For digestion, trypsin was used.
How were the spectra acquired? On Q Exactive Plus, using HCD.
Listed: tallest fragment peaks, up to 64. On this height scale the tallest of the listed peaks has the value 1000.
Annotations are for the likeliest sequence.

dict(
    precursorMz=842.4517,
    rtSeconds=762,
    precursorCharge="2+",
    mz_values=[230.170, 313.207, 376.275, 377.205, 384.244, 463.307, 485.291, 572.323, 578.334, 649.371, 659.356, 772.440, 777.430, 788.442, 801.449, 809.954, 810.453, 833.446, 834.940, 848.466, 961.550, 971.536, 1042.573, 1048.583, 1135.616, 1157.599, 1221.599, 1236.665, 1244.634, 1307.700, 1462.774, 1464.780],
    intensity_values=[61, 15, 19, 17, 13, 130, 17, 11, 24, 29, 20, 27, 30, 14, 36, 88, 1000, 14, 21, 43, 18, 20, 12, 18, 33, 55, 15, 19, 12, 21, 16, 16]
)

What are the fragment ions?
376.275 y1, 463.307 y2, 578.334 y3, 649.371 y4, 777.430 y5, 848.466 y6, 961.550 y7, 1048.583 y8, 1135.616 y9, 1236.665 y10, 1307.700 y11, 377.205 b1, 1221.599 b10, 384.244 b2-64, 485.291 b3-64, 572.323 b4-64, 659.356 b5-64, 772.440 b6-64, 971.536 b8-64, 1042.573 b9-64, 1157.599 b10-64, 1244.634 b11-64, 810.453 prec-64^2+, 833.446 prec-18^2+, 230.170 tag ion

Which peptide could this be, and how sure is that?
[TMT6plex]-M[Oxidation]ATSSLAQADSK[TMT6plex] (0.99)

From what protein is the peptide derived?
coproporphyrinogen oxidase (CTHT_0005000, G0RY10, Chaetomium thermophilum), residues 1 to 12.